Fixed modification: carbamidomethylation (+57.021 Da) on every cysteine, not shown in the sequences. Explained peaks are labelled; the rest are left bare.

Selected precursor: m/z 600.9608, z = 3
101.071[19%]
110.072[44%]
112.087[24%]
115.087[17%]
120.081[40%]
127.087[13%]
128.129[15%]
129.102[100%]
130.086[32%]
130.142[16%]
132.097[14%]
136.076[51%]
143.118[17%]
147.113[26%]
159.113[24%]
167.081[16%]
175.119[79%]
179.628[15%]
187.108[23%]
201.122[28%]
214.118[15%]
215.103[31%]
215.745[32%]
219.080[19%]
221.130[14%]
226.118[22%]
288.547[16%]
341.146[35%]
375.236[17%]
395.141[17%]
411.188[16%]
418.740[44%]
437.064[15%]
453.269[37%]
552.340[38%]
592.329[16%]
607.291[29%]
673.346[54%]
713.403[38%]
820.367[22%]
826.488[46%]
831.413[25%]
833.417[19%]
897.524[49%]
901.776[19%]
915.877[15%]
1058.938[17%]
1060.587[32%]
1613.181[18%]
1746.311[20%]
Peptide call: none found

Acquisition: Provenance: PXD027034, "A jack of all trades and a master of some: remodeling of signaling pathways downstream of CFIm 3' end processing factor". The sample under study is from Homo sapiens. Urea lysis, reduction and alkylation, Lys-C/trypsin digestion, C18 desalting, TMT 6-plex labelling, IMAC phosphopeptide enrichment; nano-LC C18 90 min gradient, Q Exactive HF, top-10 data-dependent acquisition. The sample: material: cultured cells (cell line). Instrument: Q Exactive HF.